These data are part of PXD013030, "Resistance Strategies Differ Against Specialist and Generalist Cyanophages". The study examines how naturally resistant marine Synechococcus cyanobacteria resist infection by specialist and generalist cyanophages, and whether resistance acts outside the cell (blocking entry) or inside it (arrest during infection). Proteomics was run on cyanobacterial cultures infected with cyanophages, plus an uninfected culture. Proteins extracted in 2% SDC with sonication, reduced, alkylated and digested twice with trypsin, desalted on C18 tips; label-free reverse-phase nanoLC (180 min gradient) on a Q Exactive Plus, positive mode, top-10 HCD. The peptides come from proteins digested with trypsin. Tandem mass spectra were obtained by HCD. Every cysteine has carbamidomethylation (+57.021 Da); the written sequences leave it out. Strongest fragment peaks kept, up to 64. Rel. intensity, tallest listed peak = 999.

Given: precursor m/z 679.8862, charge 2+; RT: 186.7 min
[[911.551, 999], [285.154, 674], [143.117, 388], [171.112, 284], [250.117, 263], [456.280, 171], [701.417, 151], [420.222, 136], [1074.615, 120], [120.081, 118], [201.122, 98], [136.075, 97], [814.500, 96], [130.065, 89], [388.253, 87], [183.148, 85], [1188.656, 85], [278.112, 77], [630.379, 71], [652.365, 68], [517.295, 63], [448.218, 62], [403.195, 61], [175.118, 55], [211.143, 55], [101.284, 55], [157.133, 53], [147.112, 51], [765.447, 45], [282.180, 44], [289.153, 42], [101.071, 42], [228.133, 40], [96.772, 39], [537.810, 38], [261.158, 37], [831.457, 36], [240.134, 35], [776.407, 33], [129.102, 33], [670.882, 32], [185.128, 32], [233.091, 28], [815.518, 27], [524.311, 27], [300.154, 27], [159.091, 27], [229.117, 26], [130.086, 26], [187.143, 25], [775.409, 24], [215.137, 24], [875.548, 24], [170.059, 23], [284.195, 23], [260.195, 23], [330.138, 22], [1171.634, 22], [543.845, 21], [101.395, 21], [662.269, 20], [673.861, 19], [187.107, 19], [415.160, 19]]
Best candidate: GINYPIALEGALK
Reliability: firm, 99%
Next best: -
Mods: none | Formula: C63H103N15O18 | Calculated monoisotopic mass: 1357.7606 Da | Matched intensity: 77% | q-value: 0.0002 | Observed mass: 1357.758 Da
Peaks accounted for:
y(1)-H2O	129.102
y(1)-NH3	130.086
immonium Y	136.075
a(2)	143.117
y(1)	147.112
internal IA-CO	157.133
b(2)	171.112
internal PI-CO	183.148
internal IA	185.128
internal PI	211.143
internal IN	228.133
internal NY-CO	250.117
y(2)	260.195
internal NY	278.112
internal PIA	282.180
b(3)	285.154
internal LEG	300.154
y(4)	388.253
a(4)	420.222
b(4)	448.218
y(9)²⁺	456.280
y(5)	517.295
y(10)²⁺	537.810
y(6)	630.379
prec-H2O²⁺	670.882
y(7)	701.417
y(8)	814.500
y(9)	911.551
y(10)	1074.615
y(11)-NH3	1171.634
y(11)	1188.656